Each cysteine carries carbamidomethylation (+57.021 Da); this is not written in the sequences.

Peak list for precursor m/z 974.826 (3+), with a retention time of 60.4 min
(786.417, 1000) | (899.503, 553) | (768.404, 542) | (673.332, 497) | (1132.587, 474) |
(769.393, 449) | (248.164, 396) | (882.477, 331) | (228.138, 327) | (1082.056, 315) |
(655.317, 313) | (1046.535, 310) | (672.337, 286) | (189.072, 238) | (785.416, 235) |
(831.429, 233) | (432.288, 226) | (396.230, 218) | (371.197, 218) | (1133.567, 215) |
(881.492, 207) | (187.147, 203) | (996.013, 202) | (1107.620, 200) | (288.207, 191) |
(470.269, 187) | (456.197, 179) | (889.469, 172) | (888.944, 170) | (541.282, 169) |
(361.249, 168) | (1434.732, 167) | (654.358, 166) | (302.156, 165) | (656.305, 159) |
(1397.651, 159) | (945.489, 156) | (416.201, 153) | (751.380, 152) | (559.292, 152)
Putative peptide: MGLNGWTATTIDGGLSCQFEHTLAITK
Conf.: almost certain, 99%
Could also be: none close
Backbone bonds with an ion: 14 of 26; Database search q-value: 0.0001; Residues whose order the peaks leave open: M1-G2, G5-W6, G13-L15, S16-L23, T26-K27
Marked peaks: y2 +TK (248.164) | y3 +I (361.249) | y4 +A (432.288) | y12 (1434.732) | y15^2 +GGL (831.429) | y16^2 +D (888.944) | y17^2 +I (945.489) | y18^2 +T (996.013) | y19^2 +T (1046.535) | y20^2 +A (1082.056) | y21^2 +T (1132.587) | b2 +MG (189.072) | b3 +L (302.156) | b4 +N (416.201) | b5-17 (456.197) | internal GGL (228.138)

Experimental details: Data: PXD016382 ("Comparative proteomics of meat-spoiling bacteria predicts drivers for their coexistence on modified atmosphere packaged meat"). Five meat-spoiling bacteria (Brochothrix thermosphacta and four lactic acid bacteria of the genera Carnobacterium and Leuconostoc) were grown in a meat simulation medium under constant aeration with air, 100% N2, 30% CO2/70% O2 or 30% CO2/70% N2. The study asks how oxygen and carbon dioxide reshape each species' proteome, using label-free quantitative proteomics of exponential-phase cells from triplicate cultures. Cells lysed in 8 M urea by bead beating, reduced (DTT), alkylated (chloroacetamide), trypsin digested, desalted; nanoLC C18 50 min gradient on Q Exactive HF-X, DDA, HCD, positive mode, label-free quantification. Digest: trypsin. Fragmentation by HCD; spectra measured on Q Exactive HF-X.